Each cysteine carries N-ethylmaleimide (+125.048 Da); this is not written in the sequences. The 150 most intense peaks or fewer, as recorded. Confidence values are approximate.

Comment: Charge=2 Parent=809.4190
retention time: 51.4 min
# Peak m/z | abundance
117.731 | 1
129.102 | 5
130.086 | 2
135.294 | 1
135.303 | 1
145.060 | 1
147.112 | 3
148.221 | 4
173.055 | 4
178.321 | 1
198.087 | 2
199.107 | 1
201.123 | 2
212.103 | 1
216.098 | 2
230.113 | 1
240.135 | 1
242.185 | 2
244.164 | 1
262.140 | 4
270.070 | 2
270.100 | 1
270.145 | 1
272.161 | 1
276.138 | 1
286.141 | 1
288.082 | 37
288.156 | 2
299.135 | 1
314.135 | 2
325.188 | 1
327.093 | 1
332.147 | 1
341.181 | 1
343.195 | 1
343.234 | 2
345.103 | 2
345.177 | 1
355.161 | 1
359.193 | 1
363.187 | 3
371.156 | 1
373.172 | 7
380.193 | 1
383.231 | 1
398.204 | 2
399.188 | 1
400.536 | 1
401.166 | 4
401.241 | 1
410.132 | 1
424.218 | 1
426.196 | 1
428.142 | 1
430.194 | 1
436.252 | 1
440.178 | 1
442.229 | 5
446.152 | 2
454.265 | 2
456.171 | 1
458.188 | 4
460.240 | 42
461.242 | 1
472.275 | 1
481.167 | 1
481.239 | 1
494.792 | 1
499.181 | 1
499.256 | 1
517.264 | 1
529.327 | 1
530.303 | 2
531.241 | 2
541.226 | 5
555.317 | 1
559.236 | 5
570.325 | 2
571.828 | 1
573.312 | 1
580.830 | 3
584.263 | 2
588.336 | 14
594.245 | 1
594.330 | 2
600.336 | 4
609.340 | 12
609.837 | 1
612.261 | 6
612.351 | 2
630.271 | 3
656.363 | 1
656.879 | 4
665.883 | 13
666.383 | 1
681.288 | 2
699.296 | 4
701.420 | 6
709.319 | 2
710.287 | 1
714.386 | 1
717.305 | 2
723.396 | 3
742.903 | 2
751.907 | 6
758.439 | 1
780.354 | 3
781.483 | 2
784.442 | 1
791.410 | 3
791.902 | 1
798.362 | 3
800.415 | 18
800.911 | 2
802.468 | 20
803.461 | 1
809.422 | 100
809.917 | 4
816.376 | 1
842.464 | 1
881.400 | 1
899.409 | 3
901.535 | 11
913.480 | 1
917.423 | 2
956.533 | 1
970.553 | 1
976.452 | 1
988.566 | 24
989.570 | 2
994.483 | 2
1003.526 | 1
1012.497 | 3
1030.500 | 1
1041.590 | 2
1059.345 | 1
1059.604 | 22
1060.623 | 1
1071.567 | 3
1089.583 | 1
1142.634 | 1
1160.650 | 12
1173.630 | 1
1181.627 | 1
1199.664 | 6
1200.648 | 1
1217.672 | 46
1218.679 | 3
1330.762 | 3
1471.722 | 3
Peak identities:
y1	147.112
y2	262.140
y3	363.187
y4	460.240
y5	588.336
y6	701.420
y7	802.468
y8	901.535
y9	988.566
y9++	494.792
y10	1059.604
y10++	530.303
y11	1160.650
y11++	580.830
y12	1217.672
y12++	609.340
y13	1330.762
y13++	665.883
y14++	723.396
y15++	751.907
b2	173.055
b3	288.082
b4	401.166
b5	458.188
b6	559.236
b7	630.271
b8	717.305
b9	816.376
b10	917.423
b11	1030.500
b15	1471.722
y1-H2O	129.102
y1-NH3	130.086
y3-H2O	345.177
y4-H2O	442.229
y5-H2O	570.325
y9-H2O	970.553
y10-H2O	1041.590
y11-H2O	1142.634
y11-H2O++	571.828
y12-H2O	1199.664
y12-NH3	1200.648
y12-H2O++	600.336
y13-H2O++	656.879
y14-H2O++	714.386
y15-H2O++	742.903
b3-H2O	270.070
b5-H2O	440.178
b6-H2O	541.226
b7-H2O	612.261
b8-H2O	699.296
b9-H2O	798.362
b10-H2O	899.409
b11-H2O	1012.497
a2	145.060
a4	373.172
a5	430.194
a6	531.241
parent-H2O++	800.415
parent++	809.422
internal-PT	199.107
internal-VT	201.123
internal-GTA-H2O	212.103
internal-GTA	230.113
internal-LK	242.185
internal-SVT-H2O	270.145
internal-IGT	272.161
internal-GDI	286.141
internal-SVT	288.156
internal-PTD	314.135
internal-IGTA	343.195
internal-TLK	343.234
internal-TASV	359.193
internal-SVTL	401.241
y4 iso1	461.242
y12++ iso1	609.837
y13++ iso1	666.383
parent-H2O++ iso1	800.911
parent++ iso1	809.917
y9 iso1	989.570
y12 iso1	1218.679
Leading candidate: DGDIGTASVTLKPTDK [almost certain]
Chemical formula: C68H116N18O27; Theoretical neutral mass: 1616.8257 Da; Precursor error: -1.4 ppm; Intensity explained: 87%; Bond coverage: 15 of 15; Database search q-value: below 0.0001; Precursor neutral mass: 1616.823 Da; Termini: one end was not made by the enzyme; Stretches of unproven order: none

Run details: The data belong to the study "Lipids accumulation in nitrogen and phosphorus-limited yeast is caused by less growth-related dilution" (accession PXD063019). The study's record names Yarrowia lipolytica and Rhodotorula toruloides. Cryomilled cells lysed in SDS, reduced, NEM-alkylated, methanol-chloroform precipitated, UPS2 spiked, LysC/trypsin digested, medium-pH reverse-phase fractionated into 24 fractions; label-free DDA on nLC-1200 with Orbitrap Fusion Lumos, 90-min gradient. Peptides were produced with trypsin as the protease. Which fragmentation method? HCD.